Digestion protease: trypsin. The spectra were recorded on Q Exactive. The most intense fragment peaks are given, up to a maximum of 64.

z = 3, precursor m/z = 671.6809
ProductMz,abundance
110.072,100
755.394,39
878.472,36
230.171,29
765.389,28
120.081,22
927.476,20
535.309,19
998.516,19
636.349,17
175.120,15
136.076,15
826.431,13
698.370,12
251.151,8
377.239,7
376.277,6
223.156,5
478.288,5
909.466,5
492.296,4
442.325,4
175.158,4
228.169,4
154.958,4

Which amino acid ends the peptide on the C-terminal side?
Arginine [R].

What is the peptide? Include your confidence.
(+229.16)-FTGYGATAHLESGGFIR
Est. probability: 0.99

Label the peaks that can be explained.
110.072 imm H; 120.081 imm F; 136.076 imm Y; 175.120 y1; 223.156 internal HL-28; 230.171 whole tag; 251.151 internal HL; 377.239 b1; 478.288 b2; 492.296 y4; 535.309 b3; 636.349 y6; 698.370 b4; 755.394 b5; 765.389 y7; 826.431 b6; 878.472 y8; 909.466 b7-18; 927.476 b7; 998.516 b8

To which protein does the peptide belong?
Choline dehydrogenase (chdh, E7EY13), residues 366 to 382.